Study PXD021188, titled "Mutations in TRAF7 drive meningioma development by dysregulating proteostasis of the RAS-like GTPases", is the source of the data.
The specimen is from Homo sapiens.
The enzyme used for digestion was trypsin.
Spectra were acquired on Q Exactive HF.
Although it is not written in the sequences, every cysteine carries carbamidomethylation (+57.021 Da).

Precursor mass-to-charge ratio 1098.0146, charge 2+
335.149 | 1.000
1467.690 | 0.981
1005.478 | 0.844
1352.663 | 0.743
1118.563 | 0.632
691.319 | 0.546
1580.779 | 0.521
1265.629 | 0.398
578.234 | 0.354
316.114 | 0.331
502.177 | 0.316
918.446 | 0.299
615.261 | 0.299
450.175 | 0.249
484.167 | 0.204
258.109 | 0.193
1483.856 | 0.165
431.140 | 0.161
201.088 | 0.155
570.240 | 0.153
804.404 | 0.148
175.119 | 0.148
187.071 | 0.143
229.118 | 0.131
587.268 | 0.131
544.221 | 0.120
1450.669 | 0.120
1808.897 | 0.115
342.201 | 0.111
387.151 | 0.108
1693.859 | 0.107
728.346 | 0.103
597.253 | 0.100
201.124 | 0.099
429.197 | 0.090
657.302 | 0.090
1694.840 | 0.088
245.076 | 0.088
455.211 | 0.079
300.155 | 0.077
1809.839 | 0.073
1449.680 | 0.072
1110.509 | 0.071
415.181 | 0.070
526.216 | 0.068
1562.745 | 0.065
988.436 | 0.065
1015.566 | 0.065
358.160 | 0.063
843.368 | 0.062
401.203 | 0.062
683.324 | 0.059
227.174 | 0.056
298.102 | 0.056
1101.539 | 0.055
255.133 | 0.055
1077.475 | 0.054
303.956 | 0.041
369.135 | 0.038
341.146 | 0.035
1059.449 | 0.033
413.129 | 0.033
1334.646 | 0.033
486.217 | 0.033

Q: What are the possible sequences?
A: ADAEDLLDSFLSNILQDCR - 99%

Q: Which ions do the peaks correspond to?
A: 175.119 y1 +R, 335.149 y2 +C, 450.175 y3 +D, 578.234 y4 +Q, 691.319 y5 +L, 804.404 y6 +I, 918.446 y7 +N, 1005.478 y8 +S, 1118.563 y9 +L, 1265.629 y10 +F, 1352.663 y11 +S, 1467.690 y12 +D, 1580.779 y13 +L, 1693.859 y14 +L, 1808.897 y15 +D, 187.071 b2 +AD, 258.109 b3 +A, 387.151 b4 +E, 502.177 b5 +D, 615.261 b6 +L, 728.346 b7 +L, 843.368 b8 +D, 1077.475 b10 +SF, 1101.539 y9-NH3, 1334.646 y11-H2O, 1449.680 y12-H2O, 1450.669 y12-NH3, 484.167 b5-H2O, 597.253 b6-H2O, 587.268 a6, 201.088 AE internal, 201.124 LS internal, 227.174 LL internal, 229.118 DL internal, 245.076 ED internal, 298.102 DAE-H2O internal, 316.114 DAE internal, 342.201 DLL internal, 358.160 EDL internal, 429.197 AEDL internal, 431.140 DAED internal

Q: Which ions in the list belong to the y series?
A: y1, y2, y3, y4, y5, y6, y7, y8, y9, y10, y11, y12, y13, y14 and y15.

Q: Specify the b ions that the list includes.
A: b2, b3, b4, b5, b6, b7, b8 and b10.

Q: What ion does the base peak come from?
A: What appears at m/z 335.149 is y2, namely the last 2 residues (CR), charge 1+.